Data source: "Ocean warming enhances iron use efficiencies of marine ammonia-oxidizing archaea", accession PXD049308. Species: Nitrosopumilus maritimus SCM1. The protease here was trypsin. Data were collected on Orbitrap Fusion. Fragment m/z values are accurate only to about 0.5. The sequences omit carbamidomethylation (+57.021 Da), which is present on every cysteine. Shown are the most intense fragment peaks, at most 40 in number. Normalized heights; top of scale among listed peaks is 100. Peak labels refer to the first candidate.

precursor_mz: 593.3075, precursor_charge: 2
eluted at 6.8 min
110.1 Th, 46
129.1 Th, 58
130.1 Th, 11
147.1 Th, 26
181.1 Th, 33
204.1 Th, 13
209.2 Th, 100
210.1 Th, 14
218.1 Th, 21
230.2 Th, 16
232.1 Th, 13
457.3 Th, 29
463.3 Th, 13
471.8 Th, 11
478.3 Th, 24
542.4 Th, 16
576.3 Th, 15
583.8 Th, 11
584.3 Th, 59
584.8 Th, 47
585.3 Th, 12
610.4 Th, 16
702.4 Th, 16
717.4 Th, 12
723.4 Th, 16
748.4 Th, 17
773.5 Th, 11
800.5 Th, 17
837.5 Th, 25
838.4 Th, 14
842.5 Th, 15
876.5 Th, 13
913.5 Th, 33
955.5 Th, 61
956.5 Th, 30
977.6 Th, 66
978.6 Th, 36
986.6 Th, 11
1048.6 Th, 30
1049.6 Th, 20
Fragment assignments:
y1-H2O	129.1
y1	147.1
a2	181.1
b2	209.2
y2	218.1
y4	463.3
y5	576.3
precursor-H2O++	584.3
b6	610.4
b7	723.4
y7	748.4
b8	837.5
b8 isotope	838.4
y8	876.5
y9	977.6
y9 isotope	978.6
y10	1048.6
y10 isotope	1049.6
Peptide: HATQTALNMAK
Probability correct: 99%
Alternative assignments: none in contention
Modifications: none; Theoretical neutral mass: 1184.5972 Da; Bond coverage: 9 of 10; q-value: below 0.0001; Observed mass: 1184.600 Da